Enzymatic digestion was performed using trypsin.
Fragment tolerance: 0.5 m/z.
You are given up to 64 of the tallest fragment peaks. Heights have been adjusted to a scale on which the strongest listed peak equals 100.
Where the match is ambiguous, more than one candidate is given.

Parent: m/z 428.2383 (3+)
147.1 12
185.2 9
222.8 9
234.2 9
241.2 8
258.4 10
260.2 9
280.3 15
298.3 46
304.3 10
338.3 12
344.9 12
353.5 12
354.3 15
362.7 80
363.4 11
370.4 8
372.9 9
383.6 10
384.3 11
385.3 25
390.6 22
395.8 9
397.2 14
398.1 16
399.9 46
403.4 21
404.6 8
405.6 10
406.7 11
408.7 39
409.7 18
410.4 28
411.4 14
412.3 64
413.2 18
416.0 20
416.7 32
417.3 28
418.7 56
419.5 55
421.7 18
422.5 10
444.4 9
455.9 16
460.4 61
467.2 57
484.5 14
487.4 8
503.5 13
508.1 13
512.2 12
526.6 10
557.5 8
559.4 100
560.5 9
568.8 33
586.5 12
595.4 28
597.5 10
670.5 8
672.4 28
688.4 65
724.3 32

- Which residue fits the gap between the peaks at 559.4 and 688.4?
  The gap equals 129.0 and corresponds to glutamate (E), which has a residue mass of 129.0.

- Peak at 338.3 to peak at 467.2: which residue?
  gap=128.9; residue=glutamate (E); residue mass=129.0

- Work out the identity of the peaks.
  147.1,y(1) +K
260.2,y(2) +L
460.4,y(4) +SI
559.4,y(5) +V
280.3,y(5)++
688.4,y(6) +E
344.9,y(6)++
408.7,y(7)++ +Q
338.3,b(3) +HSL
467.2,b(4) +E
234.2,b(4)++
298.3,b(5)++ +Q
724.3,b(6) +E
362.7,b(6)++
412.3,b(7)++ +V
455.9,b(8)++ +S
512.2,b(9)++ +I
568.8,b(10)++ +L
670.5,y(6)-H2O
560.5,y(5) isotope

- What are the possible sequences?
  HSLEQEVSILK (firm, 99%)